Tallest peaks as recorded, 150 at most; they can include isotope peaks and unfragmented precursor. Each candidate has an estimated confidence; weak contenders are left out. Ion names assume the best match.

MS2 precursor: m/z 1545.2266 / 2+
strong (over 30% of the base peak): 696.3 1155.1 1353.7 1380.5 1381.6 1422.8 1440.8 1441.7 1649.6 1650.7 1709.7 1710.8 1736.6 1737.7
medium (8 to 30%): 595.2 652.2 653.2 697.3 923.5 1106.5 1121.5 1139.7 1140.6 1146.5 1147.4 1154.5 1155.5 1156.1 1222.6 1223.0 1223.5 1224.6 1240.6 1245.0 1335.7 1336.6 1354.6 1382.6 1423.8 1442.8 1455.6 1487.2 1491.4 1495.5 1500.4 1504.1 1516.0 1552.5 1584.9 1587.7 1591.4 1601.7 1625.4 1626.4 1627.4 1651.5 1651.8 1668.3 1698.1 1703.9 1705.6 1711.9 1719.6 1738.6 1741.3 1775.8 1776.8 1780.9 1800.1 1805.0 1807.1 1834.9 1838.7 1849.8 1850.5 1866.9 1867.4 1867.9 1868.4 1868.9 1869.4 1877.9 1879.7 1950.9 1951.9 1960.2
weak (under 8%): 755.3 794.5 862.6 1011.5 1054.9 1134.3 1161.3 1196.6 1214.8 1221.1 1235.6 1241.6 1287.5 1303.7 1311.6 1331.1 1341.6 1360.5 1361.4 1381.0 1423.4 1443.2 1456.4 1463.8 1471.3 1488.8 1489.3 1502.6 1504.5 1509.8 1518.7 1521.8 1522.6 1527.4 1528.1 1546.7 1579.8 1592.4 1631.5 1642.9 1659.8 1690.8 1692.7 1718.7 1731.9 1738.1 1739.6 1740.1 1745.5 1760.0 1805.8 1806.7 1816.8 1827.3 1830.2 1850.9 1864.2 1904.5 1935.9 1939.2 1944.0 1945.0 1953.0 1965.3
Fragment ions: y4 at 595.2, y5 +T at 696.3, y9 at 1146.5, y11 +SF at 1380.5, y12 +D at 1495.5, y13 +G at 1552.5, y14 +P at 1649.6, y15 +S at 1736.6, y16 +L at 1849.8, y17 +T at 1950.9, b4 at 794.5, b5 +E at 923.5, b7 +SE at 1139.7, b8 +T at 1240.6, b9 +L at 1353.7, b10 +S at 1440.8, b13 +PGD at 1709.7, b15 +SF at 1944.0, y15-H2O at 1718.7, b7-H2O at 1121.5, b8-H2O at 1222.6, b9-H2O at 1335.7, b10-H2O at 1422.8, a11 at 1509.8, y5 M+1 at 697.3, b7 M+1 at 1140.6, b8 M+1 at 1241.6, b9 M+1 at 1354.6, b10 M+1 at 1441.7, b13 M+1 at 1710.8, b15 M+1 at 1945.0, y17 M+1 at 1951.9
Top hit: [TMTpro]-ITFQESETLSPGDSFSTFDTPYC[Carbamidomethyl]R (0.99)
Mods: a TMTpro tag on the N-terminus and carbamidomethylation on C23
Monoisotopic mass: 3088.4296 Da
Share of listed intensity explained: 38%
Bond coverage: 12 of 23
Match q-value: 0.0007
Protein match: Omega-amidase NIT2 (NIT2, A0A1D5QLX2)
Position in protein: 128-151
Observed mass: 3088.439 Da
Order not fixed by the main ion series: I1-Q4, S6-E7, S14-F15, S16-D19, P21-R24

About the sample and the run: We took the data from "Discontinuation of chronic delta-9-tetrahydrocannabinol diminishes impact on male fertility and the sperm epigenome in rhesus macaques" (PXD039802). Biological source: Macaca mulatta. Experimental condition: run type: fraction series; material: seminal fluid; mixed conditions: pre-THC, moderate THC, heavy THC and post-discontinuation samples plus pooled reference. Digestion was done with trypsin. MS instrument: Orbitrap Fusion. Fragments were measured at unit resolution, so match them within 0.5 m/z.